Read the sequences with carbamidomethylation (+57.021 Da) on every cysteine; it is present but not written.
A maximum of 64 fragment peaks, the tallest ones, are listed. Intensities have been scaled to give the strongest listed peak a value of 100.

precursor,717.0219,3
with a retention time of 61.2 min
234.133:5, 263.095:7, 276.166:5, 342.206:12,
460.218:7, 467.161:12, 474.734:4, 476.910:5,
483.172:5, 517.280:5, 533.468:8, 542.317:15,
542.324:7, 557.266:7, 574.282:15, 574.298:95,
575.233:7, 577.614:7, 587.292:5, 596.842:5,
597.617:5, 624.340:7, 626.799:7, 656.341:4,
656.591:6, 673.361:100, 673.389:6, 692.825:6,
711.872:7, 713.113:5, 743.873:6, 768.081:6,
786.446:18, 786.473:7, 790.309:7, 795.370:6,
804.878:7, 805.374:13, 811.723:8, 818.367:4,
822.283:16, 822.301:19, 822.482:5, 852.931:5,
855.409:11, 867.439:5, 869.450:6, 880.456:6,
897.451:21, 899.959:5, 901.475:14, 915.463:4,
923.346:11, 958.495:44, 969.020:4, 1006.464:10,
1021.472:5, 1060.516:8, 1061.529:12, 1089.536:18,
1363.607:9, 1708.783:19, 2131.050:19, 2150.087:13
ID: LEVVTPEEYMGDIVGDLNR (prob. 0.99)
PTMs: none | Elemental formula: C93H149N23O33S | Monoisotopic mass: 2148.0409 Da | Bond coverage: 11 of 18 | From protein: Elongation factor G (fusA, A0A3M7LG00) | Protein positions: 620-638 | Species: Chryseobacterium nematophagum
Explained peaks: 342.206 (b3) | 467.161 (int YMGD) | 517.280 (y4) | 542.317 (b5) | 557.266 (y5-17) | 574.298 (y5) | 626.799 (y11^2) | 656.341 (y6-17) | 673.361 (y6) | 786.446 (y7) | 795.370 (y14-18^2) | 897.451 (b8) | 901.475 (y8) | 958.495 (y9) | 1060.516 (b9) | 1089.536 (y10) | 1363.607 (b12) | 1708.783 (y15)

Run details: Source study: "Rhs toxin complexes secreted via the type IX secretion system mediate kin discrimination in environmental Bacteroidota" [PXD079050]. Taxonomy: Chryseobacterium nematophagum. Experimental condition: material: culture supernatant (secreted proteins); genotype: wild type; time: overnight culture; extract: TCA precipitation. Digested with trypsin. Spectra from timsTOF HT.